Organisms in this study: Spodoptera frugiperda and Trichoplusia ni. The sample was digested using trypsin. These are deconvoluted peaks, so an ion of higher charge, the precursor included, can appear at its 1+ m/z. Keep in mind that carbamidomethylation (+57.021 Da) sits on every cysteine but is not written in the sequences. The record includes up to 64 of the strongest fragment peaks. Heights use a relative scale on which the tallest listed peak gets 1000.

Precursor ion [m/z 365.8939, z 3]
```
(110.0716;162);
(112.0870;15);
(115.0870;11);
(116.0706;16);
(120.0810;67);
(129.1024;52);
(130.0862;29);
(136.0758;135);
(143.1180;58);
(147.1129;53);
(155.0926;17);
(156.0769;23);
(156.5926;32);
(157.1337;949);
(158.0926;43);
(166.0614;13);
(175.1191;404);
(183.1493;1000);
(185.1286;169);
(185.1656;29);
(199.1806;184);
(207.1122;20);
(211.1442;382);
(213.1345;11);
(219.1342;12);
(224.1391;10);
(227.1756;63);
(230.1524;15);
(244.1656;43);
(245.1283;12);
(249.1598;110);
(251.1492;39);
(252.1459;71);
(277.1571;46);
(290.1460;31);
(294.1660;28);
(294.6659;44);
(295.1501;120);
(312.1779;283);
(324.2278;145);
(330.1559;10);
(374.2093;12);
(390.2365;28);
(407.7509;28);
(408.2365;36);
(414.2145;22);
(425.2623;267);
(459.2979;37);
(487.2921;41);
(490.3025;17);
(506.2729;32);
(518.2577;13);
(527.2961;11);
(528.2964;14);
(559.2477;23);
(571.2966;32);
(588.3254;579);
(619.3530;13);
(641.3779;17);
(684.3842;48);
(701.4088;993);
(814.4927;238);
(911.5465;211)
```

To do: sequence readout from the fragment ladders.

From precursor m/z 365.8939 and charge 3+, the neutral mass comes to 1094.660 Da.

y-ion series, C-terminus onward, starting at 19.018 (water plus a proton):
y1 175.1191: +156.1013 = R
y2 312.1779: +137.0588 = H
y3 425.2623: +113.0844 = L/I
y4 588.3254: +163.0631 = Y
y5 701.4088: +113.0834 = L/I
y6 814.4927: +113.0839 = L/I
y7 911.5465: +97.0538 = P
From the last y ion to the whole peptide (MH+): 184.12 = tentatively A + L/I, order unknown

That gives [184.12]PLLYLHR; these steps do not settle the rest. L is written for L/I.

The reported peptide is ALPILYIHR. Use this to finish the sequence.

AL weighs 184.121, for the gap of 184.12.
Whole peptide: calculated 1094.660 Da, measured 1094.660.

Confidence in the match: confident
Identified fragments: 175.1191 is y1 | 312.1779 is y2 | 156.5926 is y2^2+ | 425.2623 is y3 | 213.1345 is y3^2+ | 588.3254 is y4 | 294.6659 is y4^2+ | 701.4088 is y5 | 814.4927 is y6 | 407.7509 is y6^2+ | 911.5465 is y7 | 185.1286 is b2 | 158.0926 is y1-17 | 294.1660 is y2-18 | 295.1501 is y2-17 | 408.2365 is y3-17 | 571.2966 is y4-17 | 684.3842 is y5-17 | 157.1337 is a2 | 183.1493 is internal-LP-28 | 199.1806 is internal-IL-28 | 211.1442 is internal-LP | 227.1756 is internal-IL | 249.1598 is internal-LY-28 | 251.1492 is internal-IH | 277.1571 is internal-LY | 324.2278 is internal-LPI | 390.2365 is internal-ILY | 414.2145 is internal-YIH | 487.2921 is internal-PILY | 527.2961 is internal-LYIH | 110.0716 is imm(H) | 112.0870 is imm(R-17) | 136.0758 is imm(Y)